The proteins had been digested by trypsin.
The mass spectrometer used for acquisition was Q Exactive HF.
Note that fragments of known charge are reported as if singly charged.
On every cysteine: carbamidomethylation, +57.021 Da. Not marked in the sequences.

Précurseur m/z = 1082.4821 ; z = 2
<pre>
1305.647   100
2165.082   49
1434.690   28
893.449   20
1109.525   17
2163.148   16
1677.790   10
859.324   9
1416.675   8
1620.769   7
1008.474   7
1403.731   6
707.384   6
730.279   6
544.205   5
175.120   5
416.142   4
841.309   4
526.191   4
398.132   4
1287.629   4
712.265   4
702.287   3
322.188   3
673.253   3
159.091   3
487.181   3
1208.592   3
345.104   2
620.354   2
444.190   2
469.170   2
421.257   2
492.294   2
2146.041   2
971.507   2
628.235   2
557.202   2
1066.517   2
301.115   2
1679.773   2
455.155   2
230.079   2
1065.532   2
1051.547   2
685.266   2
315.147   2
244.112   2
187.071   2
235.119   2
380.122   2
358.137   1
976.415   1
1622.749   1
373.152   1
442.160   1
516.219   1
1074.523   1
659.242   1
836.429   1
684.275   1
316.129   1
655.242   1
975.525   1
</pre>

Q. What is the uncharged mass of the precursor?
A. 2162.950 Da, the result of (m/z minus 1.00728) times 2.

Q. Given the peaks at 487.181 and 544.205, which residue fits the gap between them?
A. The distance between the peaks is 57.024, which fits the residue mass of glycine (G), 57.021.

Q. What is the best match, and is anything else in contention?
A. ADGGDAGWEPVTDGESGAAVFR, very high, 99%

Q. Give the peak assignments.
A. {"159.091": "imm(W)", "175.120": "y1", "187.071": "b2", "230.079": "int(DGG)", "301.115": "b4", "315.147": "int(AGW)", "316.129": "int(WE)", "322.188": "y2", "345.104": "int(DGGD)", "373.152": "int(GWE)", "398.132": "b5-H2O", "416.142": "b5", "421.257": "y3", "444.190": "int(AGWE)", "469.170": "b6-H2O", "487.181": "b6", "492.294": "y4", "526.191": "b7-H2O", "544.205": "b7", "620.354": "y6", "702.287": "a8", "707.384": "y7", "712.265": "b8-H2O", "730.279": "b8", "836.429": "y8", "841.309": "b9-H2O", "859.324": "b9", "893.449": "y9", "1008.474": "y10", "1109.525": "y11", "1208.592": "y12", "1287.629": "y13-H2O", "1305.647": "y13", "1416.675": "y14-H2O", "1434.690": "y14", "1620.769": "y15", "1677.790": "y16"}

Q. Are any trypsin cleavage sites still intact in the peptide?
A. Missed cleavages: none.

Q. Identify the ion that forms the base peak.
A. m/z 1305.647 is labelled y13, which refers to the last 13 residues (PVTDGESGAAVFR), charge 1+.

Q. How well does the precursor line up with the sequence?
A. The expected m/z is 1082.4825, making the error -0.4 ppm.

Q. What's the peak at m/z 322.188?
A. That peak, m/z 322.188, is y2: the last 2 residues (FR), charge 1+.